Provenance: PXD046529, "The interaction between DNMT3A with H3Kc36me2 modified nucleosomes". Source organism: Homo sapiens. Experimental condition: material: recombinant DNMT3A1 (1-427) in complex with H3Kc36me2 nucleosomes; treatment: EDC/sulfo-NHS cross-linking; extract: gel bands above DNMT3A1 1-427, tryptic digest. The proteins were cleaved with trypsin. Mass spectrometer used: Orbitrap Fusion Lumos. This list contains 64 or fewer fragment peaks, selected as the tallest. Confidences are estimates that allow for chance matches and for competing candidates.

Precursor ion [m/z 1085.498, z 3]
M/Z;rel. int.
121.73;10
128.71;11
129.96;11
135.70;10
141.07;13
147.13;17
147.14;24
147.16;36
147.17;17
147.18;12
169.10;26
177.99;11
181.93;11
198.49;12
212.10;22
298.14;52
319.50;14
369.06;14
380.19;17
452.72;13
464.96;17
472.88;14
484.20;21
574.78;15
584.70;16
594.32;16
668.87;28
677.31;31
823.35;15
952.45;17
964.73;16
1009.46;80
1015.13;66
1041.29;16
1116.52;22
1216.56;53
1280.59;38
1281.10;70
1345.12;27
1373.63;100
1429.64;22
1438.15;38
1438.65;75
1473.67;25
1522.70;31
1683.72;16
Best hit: (+26.02)-GGAPAEGEGAAETLPEASRAVENGC(+57.02)C(+57.02)TPKEGR [speculative]
Neutral mass: 3253.472 Da
Matched peaks: y26^2+ (1373.63), y18^2+ (1009.46), b29-H2O^2+ (1438.65), y24^2+ 13C (1281.10), y29^3+ (1015.13), y22^2+ (1216.56), int PAE (298.14), y27^2+ (1438.15), y24^2+ (1280.59), y25^2+ (1345.12), int AP (169.10), y28^2+ (1473.67), b3 (212.10), y27-NH3^2+ (1429.64), y20^2+ (1116.52), int PAEGE (484.20), b5 (380.19), b10 (823.35), b2 (141.07)